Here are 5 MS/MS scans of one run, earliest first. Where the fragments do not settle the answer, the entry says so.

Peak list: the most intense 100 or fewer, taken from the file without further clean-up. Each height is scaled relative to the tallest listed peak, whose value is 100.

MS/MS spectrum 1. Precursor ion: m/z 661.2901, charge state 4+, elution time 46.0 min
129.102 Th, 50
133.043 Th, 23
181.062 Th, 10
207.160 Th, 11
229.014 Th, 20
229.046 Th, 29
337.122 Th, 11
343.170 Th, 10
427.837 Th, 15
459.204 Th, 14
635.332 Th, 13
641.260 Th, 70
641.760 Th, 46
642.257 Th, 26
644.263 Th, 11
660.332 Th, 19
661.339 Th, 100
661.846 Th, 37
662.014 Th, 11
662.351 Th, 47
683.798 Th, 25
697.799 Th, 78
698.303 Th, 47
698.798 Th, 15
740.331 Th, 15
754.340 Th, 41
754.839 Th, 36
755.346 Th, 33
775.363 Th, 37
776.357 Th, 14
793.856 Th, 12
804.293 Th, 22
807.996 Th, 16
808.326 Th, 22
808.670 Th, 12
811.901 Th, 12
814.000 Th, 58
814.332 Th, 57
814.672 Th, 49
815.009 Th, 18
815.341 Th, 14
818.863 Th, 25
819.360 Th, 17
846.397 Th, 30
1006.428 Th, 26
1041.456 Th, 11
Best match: KVHTEC(+57.02)C(+57.02)H(+57.02)GDLLEC(+57.02)ADDRADLA (doubtful, 15%); else KVH(+57.02)TEC(+57.02)C(+57.02)HGDLLEC(+57.02)ADDRADLA (doubtful, 15%); else KVHTEC(+57.02)C(+57.02)HGD(+57.02)LLEC(+57.02)ADDRADLA (doubtful, 5%); else anything else (leaning, 65%)
Labelled peaks, taking the likeliest candidate: 697.799 b11++ | 641.260 b10++ | 814.000 b20+++ | 814.332 b20+++ isotope | 814.672 b20+++ 2nd isotope | 698.303 b11++ isotope | 641.760 b10++ isotope | 754.340 b12++ | 775.363 y7 | 754.839 b12++ isotope | 755.346 b12++ 2nd isotope | 846.397 y8 | 642.257 b10++ 2nd isotope | 1006.428 y9 | 818.863 b13++ | 133.043 immonium C(cam) | 815.009 b20+++ 3rd isotope | 819.360 b13++ isotope | 427.837 b10+++ | 698.798 b11++ 2nd isotope | 343.170 internal DRA

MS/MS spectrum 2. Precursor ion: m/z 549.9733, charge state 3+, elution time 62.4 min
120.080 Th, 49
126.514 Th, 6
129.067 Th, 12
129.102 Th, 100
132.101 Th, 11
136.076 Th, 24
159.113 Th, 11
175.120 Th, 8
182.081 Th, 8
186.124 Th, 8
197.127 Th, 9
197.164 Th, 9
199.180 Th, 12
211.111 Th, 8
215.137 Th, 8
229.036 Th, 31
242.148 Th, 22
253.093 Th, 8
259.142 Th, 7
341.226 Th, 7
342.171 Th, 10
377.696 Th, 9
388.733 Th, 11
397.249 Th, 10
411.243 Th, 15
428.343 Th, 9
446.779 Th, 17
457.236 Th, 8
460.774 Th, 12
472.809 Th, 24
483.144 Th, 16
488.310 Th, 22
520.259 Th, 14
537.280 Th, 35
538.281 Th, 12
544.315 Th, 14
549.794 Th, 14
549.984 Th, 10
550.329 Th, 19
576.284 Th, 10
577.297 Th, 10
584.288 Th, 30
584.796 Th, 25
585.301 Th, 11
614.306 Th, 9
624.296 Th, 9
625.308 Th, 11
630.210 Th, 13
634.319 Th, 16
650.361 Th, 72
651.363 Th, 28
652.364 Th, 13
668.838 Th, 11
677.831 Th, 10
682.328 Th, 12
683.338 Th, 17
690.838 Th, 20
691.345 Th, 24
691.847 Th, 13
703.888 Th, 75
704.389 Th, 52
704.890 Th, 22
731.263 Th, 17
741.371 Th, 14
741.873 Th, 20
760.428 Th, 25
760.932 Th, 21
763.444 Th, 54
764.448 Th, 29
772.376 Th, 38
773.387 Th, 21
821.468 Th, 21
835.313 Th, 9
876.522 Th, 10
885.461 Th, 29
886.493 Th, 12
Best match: KQEEVSAIIIQRAY (fairly confident, 90%)
Labelled peaks: 650.361 y5 | 763.444 y6 | 120.080 b2-H2O++ | 772.376 b7 | 537.280 y4 | 764.448 y6 isotope | 885.461 b8 | 651.363 y5 isotope | 136.076 immonium Y | 773.387 b7 isotope | 683.338 b6-H2O | 520.259 y4-NH3 | 652.364 y5 2nd isotope | 538.281 y4 isotope | 876.522 y7 | 342.171 b6-H2O++ | 614.306 b5 | 377.696 b7-H2O++ | 182.081 y1

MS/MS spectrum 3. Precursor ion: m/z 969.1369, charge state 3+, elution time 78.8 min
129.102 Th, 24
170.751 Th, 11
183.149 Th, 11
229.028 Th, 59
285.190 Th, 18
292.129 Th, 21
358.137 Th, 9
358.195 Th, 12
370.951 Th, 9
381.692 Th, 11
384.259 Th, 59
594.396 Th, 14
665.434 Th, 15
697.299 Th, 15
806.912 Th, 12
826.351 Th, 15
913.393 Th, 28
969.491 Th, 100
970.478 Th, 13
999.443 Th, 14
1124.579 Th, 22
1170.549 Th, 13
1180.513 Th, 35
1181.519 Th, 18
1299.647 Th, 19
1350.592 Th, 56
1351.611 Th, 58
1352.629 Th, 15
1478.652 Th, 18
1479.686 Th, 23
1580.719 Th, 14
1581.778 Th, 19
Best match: KGVVPLAGTDGETTTQGLD(-18.01)GLSERC(+57.02)AQY (doubtful, 35%); else anything else (leaning, 65%)
Labelled peaks: 384.259 b4 | 1351.611 y26-H2O++ | 1350.592 y12 | 1180.513 y10 | 913.393 y7 | 1124.579 b12 | 292.129 y2-H2O | 1478.652 y13 | 1181.519 y10 isotope | 285.190 b3 | 697.299 y5 | 665.434 b7 | 826.351 y6 | 594.396 b6 | 806.912 b17++

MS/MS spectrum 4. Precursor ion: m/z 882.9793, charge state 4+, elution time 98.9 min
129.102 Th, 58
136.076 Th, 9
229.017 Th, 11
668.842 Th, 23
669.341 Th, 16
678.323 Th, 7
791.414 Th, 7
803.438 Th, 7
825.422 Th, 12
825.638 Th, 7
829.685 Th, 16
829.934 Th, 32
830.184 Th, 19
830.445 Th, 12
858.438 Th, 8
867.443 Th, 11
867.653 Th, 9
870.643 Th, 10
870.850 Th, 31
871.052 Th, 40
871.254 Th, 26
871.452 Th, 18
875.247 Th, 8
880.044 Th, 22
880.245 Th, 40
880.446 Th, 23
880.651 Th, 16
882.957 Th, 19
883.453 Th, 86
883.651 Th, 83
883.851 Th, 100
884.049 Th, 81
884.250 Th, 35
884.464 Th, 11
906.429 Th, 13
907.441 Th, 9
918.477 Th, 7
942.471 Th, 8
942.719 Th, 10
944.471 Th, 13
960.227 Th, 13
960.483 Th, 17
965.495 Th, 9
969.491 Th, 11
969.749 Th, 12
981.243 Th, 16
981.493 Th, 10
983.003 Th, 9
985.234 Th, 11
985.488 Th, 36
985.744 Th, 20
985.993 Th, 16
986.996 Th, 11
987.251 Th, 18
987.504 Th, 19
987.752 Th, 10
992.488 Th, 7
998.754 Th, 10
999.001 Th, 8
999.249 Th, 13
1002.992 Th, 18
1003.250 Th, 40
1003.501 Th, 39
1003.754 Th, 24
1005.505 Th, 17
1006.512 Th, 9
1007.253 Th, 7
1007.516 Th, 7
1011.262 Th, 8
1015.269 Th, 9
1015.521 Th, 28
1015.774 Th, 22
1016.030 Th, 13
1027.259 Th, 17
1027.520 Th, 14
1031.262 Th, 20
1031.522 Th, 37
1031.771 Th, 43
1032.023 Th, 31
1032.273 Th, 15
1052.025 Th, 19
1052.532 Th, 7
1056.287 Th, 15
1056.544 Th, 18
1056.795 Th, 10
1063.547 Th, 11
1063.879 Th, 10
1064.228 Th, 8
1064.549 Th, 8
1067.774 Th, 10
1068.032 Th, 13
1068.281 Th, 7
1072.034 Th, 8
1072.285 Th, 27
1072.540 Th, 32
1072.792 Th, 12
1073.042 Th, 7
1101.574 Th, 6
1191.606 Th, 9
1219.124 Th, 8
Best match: KVIPELNGKLTGMAFRVPTAN(+0.98)VSVVDLTC(+57.02)RLE (tentative, 50%); else KVIPELN(+0.98)GKLTGMAFRVPTANVSVVDLTC(+57.02)RLE (doubtful, 30%); else anything else (doubtful, 20%)
Labelled peaks, taking the likeliest candidate: 987.504 y8-H2O | 1005.505 y8 | 906.429 y7 | 1063.547 y29+++ | 1063.879 y29+++ isotope | 907.441 y7 isotope | 1006.512 y8 isotope | 1191.606 y10 | 965.495 y17++ | 1219.124 y22++ | 678.323 y5 | 1007.516 y8 2nd isotope | 791.414 y6

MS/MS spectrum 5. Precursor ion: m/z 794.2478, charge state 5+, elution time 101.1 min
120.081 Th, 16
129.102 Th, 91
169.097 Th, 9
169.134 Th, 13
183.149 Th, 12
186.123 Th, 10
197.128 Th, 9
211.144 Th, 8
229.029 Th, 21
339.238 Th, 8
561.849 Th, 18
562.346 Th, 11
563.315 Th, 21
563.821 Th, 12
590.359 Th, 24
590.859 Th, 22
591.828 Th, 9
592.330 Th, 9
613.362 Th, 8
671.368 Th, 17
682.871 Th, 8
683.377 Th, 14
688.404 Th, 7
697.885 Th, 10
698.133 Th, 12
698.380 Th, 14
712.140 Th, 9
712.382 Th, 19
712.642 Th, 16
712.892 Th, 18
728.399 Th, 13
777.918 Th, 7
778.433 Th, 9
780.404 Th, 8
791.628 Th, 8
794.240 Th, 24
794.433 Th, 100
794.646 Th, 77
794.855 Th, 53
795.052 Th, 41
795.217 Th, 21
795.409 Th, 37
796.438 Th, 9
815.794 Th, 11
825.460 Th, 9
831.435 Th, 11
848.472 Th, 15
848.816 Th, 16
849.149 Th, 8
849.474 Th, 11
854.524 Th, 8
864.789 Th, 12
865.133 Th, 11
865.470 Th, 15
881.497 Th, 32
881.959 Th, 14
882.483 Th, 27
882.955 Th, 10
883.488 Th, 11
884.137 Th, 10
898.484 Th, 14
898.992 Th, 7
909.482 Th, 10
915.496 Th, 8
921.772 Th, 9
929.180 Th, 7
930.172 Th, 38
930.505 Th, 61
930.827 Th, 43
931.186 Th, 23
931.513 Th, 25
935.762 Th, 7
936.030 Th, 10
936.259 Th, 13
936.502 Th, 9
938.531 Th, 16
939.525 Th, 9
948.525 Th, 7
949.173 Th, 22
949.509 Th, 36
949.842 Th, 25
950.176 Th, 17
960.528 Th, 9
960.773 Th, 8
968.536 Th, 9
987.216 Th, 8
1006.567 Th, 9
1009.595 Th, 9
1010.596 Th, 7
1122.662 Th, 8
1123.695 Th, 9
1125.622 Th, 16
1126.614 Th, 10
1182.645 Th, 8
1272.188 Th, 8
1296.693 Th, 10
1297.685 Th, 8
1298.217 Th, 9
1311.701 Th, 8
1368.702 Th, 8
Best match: KVLDSGAPIKIPVGPETLGRIMNVIGE(+57.02)PIDERGPIKT (doubtful, 25%); else anything else (leaning, 75%)
Labelled peaks: 949.509 y26+++ isotope | 881.497 b9 | 949.842 y26+++ 2nd isotope | 794.240 precursor^5 | 949.173 y26+++ | 563.315 y10++ | 561.849 b11++ | 671.368 b7 | 950.176 y26+++ 3rd isotope | 1125.622 y10 | 864.789 y23+++ | 563.821 y10++ isotope | 562.346 b11++ isotope | 1296.693 y23++ | 1009.595 b10 | 796.438 b23+++ | 1006.567 b20-NH3++ | 1368.702 y12 | 1311.701 y11 | 1122.662 b11 | 915.496 y8 | 211.144 b2-NH3 | 688.404 b14++ | 1010.596 b10 isotope

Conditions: Organism(s): Homo sapiens. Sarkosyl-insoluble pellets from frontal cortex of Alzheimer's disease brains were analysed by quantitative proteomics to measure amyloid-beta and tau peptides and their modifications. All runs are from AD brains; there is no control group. Experimental condition: material: frontal cortex; clinical group: Alzheimer's disease. Proteins were digested with Lys-N. MS/MS on Orbitrap Eclipse, fragmentation by HCD.